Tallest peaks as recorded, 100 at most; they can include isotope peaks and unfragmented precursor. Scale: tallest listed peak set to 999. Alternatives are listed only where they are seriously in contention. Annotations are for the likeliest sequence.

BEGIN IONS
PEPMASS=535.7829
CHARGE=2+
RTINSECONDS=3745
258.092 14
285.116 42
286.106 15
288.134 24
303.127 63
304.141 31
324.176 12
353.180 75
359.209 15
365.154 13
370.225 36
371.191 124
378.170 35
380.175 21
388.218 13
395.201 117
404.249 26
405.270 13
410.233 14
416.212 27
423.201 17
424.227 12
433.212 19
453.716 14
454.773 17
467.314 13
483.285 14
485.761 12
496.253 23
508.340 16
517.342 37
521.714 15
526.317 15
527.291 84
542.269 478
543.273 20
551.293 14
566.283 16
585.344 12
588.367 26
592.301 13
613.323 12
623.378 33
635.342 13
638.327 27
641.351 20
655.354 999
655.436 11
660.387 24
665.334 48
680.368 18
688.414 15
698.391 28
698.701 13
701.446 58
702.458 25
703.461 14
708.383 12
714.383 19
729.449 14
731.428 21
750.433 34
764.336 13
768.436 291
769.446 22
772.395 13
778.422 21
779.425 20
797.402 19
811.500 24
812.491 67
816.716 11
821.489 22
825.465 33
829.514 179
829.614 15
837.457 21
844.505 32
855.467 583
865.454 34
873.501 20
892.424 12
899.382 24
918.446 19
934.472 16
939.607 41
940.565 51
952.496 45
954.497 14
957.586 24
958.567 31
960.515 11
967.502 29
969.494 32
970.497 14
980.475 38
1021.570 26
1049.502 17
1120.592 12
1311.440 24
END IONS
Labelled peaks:
285.12 b(3)-H2O
303.13 b(3)
388.22 a(4)
395.20 y(3)
416.21 b(4)
542.27 y(4)
543.27 y(4) M+1
638.33 y(5)-NH3
655.35 y(5)
768.44 y(6)
769.45 y(6) M+1
837.46 y(7)-H2O
855.47 y(7)
Best hit: TNSILFYGR - 0.99
Formula: C49H75N13O14
Monoisotopic mass: 1069.5556 Da
Mass error: -4.1 ppm
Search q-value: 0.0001
Observed mass: 1069.551 Da

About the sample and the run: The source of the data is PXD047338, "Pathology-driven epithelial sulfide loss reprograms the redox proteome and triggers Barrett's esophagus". Species: Homo sapiens. The sample: material: esophageal biopsy. Protease: trypsin. Instrument | timsTOF Pro 2.